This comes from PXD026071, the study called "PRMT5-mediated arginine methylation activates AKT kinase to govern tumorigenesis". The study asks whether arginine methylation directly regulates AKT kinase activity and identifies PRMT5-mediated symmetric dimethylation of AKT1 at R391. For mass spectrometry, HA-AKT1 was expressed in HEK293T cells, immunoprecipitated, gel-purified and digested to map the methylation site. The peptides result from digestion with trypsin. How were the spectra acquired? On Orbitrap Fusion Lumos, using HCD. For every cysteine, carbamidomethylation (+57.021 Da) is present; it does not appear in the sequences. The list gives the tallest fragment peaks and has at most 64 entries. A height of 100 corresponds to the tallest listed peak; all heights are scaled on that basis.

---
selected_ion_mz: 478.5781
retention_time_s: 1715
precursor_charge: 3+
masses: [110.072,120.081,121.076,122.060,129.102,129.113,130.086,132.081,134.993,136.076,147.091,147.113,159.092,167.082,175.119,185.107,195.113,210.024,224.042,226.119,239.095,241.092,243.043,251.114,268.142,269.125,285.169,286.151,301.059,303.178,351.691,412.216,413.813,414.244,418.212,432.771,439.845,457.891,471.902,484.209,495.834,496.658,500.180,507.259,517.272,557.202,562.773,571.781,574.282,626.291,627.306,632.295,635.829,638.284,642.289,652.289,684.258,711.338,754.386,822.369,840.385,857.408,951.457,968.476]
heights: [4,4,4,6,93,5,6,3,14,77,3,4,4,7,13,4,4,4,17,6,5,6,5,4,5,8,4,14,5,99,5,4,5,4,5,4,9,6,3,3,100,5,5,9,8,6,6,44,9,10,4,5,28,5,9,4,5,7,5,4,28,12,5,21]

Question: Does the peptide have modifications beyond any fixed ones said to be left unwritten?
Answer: The answer is no.

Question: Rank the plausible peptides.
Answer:
#1 YKERPQDVDQR: almost certain

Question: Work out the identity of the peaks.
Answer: 175.119 [y1]; 303.178 [y2]; 517.272 [y4]; 632.295 [y5]; 857.408 [y7]; 507.259 [y8^2]; 571.781 [y9^2]; 635.829 [y10^2]; 285.169 [y2-H2O]; 286.151 [y2-NH3]; 840.385 [y7-NH3]; 562.773 [y9-H2O^2]; 226.119 [internal PQ]; 414.244 [internal KER]; 129.113 [imm. R]; 136.076 [imm. Y]

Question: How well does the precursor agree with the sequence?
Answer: The error is +4.6 ppm, given a calculated m/z of 478.5759.

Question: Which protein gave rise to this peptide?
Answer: RAC-alpha serine/threonine-protein kinase (AKT1, P31749), residues 38 to 48.

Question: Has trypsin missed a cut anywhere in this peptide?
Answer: Count: 1. Location: after K2.

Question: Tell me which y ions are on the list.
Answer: y1, y2, y4, y5, y7, y8, y9 and y10.